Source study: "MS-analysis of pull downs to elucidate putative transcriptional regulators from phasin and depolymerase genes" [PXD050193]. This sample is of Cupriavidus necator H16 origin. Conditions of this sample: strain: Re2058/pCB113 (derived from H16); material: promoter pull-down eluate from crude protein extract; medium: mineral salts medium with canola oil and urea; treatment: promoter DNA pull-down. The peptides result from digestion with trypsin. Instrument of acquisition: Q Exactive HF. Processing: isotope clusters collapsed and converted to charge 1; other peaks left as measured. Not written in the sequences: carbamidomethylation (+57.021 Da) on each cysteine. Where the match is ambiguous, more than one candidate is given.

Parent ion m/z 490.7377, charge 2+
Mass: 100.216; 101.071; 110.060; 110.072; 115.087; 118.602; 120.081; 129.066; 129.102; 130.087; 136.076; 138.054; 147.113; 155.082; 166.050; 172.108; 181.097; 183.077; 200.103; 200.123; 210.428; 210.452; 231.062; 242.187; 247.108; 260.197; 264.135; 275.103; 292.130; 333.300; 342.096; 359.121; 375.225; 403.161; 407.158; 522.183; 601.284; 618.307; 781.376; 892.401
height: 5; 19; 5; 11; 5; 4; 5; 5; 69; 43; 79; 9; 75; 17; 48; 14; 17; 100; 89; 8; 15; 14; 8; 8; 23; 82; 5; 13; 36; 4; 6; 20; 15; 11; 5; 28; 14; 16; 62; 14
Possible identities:
- AQYQDDIK, probability 99%
PTMs: none | Formula: C42H65N11O16 | Calculated monoisotopic mass: 979.4611 Da | Error: -0.2 ppm | Backbone bonds with an ion: 5 of 7 | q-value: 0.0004 | Protein's organism: Cupriavidus necator | Precursor neutral mass: 979.461 Da | Order not shown by the fragments: A1-Q2, Q4-D5
What each peak is: 101.071 imm(Q), 129.102 y1-H2O, 130.087 y1-NH3, 136.076 imm(Y), 147.113 y1, 172.108 a2, 183.077 b2-NH3, 200.103 b2, 231.062 int DD, 242.187 y2-H2O, 260.197 y2, 264.135 int QY-CO, 292.130 int QY, 359.121 int QDD, 375.225 y3, 407.158 int YQD, 522.183 int YQDD, 601.284 y5-NH3, 618.307 y5, 781.376 y6, 892.401 y7-NH3